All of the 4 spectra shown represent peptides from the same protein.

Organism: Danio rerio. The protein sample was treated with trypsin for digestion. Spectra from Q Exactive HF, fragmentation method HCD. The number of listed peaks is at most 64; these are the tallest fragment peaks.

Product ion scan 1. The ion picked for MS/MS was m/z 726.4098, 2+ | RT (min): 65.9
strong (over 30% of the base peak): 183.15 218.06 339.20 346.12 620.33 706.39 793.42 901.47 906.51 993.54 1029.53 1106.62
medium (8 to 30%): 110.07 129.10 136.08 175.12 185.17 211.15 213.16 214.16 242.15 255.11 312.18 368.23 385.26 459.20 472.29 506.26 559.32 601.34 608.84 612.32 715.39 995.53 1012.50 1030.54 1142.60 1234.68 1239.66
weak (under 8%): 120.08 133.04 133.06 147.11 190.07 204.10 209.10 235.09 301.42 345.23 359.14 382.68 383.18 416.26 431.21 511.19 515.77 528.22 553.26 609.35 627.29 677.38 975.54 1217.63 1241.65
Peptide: VLPLQWNGQAGLR
Confidence: 99%
Annotation: 175.12 is y1, 185.17 is a2, 213.16 is b2, 242.15 is internal AGL, 339.20 is internal PLQ, 345.23 is y3, 416.26 is y4, 601.34 is y6, 620.33 is y11++, 715.39 is y7, 901.47 is y8, 1012.50 is y9-NH3, 1029.53 is y9, 1142.60 is y10, 1239.66 is y11

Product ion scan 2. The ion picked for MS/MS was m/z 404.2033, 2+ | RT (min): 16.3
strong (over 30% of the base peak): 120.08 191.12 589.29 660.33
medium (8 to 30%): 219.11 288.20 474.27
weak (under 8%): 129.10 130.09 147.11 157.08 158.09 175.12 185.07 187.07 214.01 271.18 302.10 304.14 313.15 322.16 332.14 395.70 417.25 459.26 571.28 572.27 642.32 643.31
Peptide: FADGELR
Confidence: 99%
Annotation: 120.08 is Imm-F, 158.09 is y1-NH3, 175.12 is y1, 187.07 is internal AD, 191.12 is a2, 219.11 is b2, 271.18 is y2-NH3, 288.20 is y2, 302.10 is internal DGE, 322.16 is y6-NH3++, 417.25 is y3, 474.27 is y4, 571.28 is y5-H2O, 572.27 is y5-NH3, 589.29 is y5, 642.32 is y6-H2O, 643.31 is y6-NH3, 660.33 is y6

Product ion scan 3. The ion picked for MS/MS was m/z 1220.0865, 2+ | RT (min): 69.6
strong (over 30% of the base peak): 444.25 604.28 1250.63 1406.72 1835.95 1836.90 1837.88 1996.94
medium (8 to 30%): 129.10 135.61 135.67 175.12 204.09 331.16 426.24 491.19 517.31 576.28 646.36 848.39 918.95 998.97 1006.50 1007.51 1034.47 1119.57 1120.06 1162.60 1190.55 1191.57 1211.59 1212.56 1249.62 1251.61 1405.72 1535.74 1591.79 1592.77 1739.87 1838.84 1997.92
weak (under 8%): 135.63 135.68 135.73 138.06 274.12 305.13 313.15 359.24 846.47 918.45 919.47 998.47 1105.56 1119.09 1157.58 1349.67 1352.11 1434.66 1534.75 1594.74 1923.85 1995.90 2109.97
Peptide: SDKIC(+57.02)PFGEGVSGVC(+57.02)TVEGTLAR
Confidence: 99%
Annotation: 175.12 is y1, 313.15 is b3-H2O, 331.16 is b3, 359.24 is y3, 426.24 is b4-H2O, 444.25 is b4, 517.31 is y5, 576.28 is a5, 604.28 is b5, 646.36 is y6, 846.47 is y8, 848.39 is b7, 918.45 is y18++, 918.95 is y18++ isotope, 998.47 is y19++, 1006.50 is y9, 1007.51 is y9 isotope, 1034.47 is b9, 1105.56 is y10, 1162.60 is y11, 1190.55 is b11, 1211.59 is precursor-NH3++, 1249.62 is y12, 1250.63 is y12 isotope, 1405.72 is y14, 1406.72 is y14 isotope, 1534.75 is y15, 1591.79 is y16, 1995.90 is y19

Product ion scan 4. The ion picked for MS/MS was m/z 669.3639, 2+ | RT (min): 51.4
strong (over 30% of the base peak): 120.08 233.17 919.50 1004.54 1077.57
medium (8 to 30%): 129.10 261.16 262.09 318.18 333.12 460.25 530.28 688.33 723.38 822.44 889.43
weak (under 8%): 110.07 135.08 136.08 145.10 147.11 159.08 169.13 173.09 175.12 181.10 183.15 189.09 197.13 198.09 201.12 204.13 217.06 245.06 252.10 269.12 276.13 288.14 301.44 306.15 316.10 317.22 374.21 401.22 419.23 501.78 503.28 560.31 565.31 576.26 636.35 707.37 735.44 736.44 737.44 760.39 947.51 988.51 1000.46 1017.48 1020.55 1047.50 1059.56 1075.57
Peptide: LFGTPVSAQYVR
Confidence: 99%
Annotation: 120.08 is Imm-F, 136.08 is Imm-Y, 159.08 is internal GT, 169.13 is internal PV-CO, 175.12 is y1, 197.13 is internal PV, 233.17 is a2, 261.16 is b2, 288.14 is internal FGT-H2O, 306.15 is internal FGT, 318.18 is b3, 401.22 is b4-H2O, 419.23 is b4, 460.25 is y8++, 501.78 is y9-H2O++, 530.28 is y10-H2O++, 565.31 is y4, 636.35 is y5, 723.38 is y6, 822.44 is y7, 919.50 is y8, 1020.55 is y9, 1059.56 is y10-H2O, 1077.57 is y10

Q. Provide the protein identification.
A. C-type mannose receptor 2 isoform X1 (LOC100537272, A0AC58IBQ2).